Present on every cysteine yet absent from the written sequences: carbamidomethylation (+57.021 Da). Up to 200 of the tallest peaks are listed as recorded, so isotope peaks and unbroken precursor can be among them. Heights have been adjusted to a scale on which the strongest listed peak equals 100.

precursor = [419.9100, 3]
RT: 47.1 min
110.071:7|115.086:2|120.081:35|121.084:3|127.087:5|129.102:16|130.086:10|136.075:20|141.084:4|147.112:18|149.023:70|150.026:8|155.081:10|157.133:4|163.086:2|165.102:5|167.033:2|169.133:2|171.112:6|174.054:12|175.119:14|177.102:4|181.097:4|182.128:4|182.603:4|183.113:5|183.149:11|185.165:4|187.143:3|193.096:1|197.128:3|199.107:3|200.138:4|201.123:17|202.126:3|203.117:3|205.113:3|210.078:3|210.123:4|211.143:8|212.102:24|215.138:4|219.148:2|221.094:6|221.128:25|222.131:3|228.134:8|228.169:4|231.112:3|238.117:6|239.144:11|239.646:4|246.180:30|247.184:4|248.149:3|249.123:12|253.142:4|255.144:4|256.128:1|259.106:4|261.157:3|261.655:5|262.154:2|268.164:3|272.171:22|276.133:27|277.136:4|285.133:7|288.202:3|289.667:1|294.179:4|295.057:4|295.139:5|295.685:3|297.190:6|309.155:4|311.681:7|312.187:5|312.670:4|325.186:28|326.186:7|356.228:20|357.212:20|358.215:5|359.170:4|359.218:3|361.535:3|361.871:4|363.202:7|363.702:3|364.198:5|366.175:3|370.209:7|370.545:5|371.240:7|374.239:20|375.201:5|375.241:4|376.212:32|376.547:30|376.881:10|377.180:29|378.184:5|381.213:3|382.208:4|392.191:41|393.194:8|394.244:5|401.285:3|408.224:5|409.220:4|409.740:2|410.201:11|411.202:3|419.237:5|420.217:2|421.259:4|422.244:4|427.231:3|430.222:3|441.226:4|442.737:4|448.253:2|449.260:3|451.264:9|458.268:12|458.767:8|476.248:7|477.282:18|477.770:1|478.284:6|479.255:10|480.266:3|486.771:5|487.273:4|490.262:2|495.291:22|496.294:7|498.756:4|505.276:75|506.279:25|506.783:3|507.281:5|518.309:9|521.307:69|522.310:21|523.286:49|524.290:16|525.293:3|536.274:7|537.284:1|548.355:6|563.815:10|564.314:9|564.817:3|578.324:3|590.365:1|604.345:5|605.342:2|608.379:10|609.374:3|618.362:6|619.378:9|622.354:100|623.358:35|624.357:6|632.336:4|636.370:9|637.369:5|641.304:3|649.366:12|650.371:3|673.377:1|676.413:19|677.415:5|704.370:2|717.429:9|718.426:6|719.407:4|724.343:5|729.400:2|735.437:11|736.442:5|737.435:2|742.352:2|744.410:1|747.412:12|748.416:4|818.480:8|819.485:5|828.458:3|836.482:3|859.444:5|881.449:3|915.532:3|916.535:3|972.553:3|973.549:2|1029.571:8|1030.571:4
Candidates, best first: {"LPGGPTLTFQVK": "98%"}
Molecular formula: C59H96N14O16 | Error: -3.7 ppm | Share of listed intensity explained: 59% | From protein: Suppressor of SWI4 1 homolog (PPAN, Q9NQ55) | Location: 102-113 | Protein's organism: Homo sapiens | Observed mass: 1256.708 Da | Stretches of unproven order: L1-P2
Peaks accounted for: 147.112: y1, 246.180: y2, 374.239: y3, 521.307: y4, 261.157: y4 2+, 622.354: y5, 311.681: y5 2+, 735.437: y6, 836.482: y7, 211.143: b2, 268.164: b3, 325.186: b4, 523.286: b6, 636.370: b7, 129.102: y1-H2O, 130.086: y1-NH3, 228.169: y2-H2O, 356.228: y3-H2O, 357.212: y3-NH3, 604.345: y5-H2O, 717.429: y6-H2O, 818.480: y7-H2O, 409.740: y7-H2O 2+, 915.532: y8-H2O, 458.268: y8-H2O 2+, 972.553: y9-H2O, 1029.571: y10-H2O, 563.815: y11-H2O 2+, 505.276: b6-H2O, 618.362: b7-H2O, 719.407: b8-H2O, 183.149: a2, 297.190: a4, 495.291: a6, 608.379: a7, 127.087: internal PG-CO, 155.081: internal PG, 171.112: internal PT-CO, 181.097: internal PT-H2O, 187.143: internal TL-CO, 197.128: internal TL-H2O, 199.107: internal PT, 200.138: internal QV-CO, 212.102: internal PGG, 215.138: internal TL, 221.128: internal TF-CO, 228.134: internal QV, 231.112: internal TF-H2O, 238.117: internal GPT-H2O, 249.123: internal TF, 256.128: internal GPT, 276.133: internal FQ, 309.155: internal PGGP, 359.170: internal TFQ-H2O, 375.201: internal FQV, 377.180: internal TFQ, 410.201: internal PGGPT, 476.248: internal TFQV, 490.262: internal LTFQ, 120.081: imm. F, 121.084: imm. F 13C, 222.131: internal TF-CO 13C, 247.184: y2 13C, 277.136: internal FQ 13C, 326.186: b4 13C, 358.215: y3-NH3 13C, 359.218: y3-NH3 13C2, 375.241: y3 13C, 378.184: internal TFQ 13C, 411.202: internal PGGPT 13C, 458.767: y8-H2O 2+ 13C, 496.294: a6 13C, 506.279: b6-H2O 13C, 507.281: b6-H2O 13C2, 522.310: y4 13C, 524.290: b6 13C, 525.293: b6 13C2, 564.314: y11-H2O 2+ 13C, 564.817: y11-H2O 2+ 13C2, 623.358: y5 13C, 624.357: y5 13C2, 637.369: b7 13C, 718.426: y6-H2O 13C, 736.442: y6 13C, 819.485: y7-H2O 13C, 973.549: y9-H2O 13C, 1030.571: y10-H2O 13C

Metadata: Sample organism: Homo sapiens. The digestion used trypsin. Frag. method: HCD.